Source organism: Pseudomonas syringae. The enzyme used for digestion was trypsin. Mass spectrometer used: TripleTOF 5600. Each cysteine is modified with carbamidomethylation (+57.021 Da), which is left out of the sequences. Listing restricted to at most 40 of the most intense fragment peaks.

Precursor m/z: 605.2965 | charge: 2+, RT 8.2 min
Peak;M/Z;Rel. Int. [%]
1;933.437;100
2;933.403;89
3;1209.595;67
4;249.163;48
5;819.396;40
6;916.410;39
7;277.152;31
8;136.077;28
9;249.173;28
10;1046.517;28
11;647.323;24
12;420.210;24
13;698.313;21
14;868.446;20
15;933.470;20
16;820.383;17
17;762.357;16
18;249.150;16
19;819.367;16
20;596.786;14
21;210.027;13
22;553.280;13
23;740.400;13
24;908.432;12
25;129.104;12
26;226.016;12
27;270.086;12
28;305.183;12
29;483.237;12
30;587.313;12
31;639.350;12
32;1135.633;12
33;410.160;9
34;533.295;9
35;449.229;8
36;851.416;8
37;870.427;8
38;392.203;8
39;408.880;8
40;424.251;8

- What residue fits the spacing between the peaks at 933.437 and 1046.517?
  The peaks are 113.080 apart, matching leucine or isoleucine (L/I) with residue mass 113.084.

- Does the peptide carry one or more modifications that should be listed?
  No.

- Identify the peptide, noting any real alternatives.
  YLNGDNIDGTK (99%)

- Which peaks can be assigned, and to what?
  129.104  y1-H2O
136.077  imm(Y)
249.163  a2
277.152  b2
305.183  y3
420.210  y4
533.295  y5
596.786  parent-NH3++
647.323  y6
762.357  y7
819.396  y8
916.410  y9-NH3
933.437  y9
1046.517  y10

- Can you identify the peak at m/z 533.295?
  m/z 533.295 = y5; the last 5 residues (IDGTK), charge 1+.

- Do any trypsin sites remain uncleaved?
  None.

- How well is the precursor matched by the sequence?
  The calculated value is m/z 605.2909, and the resulting error is +9.2 ppm.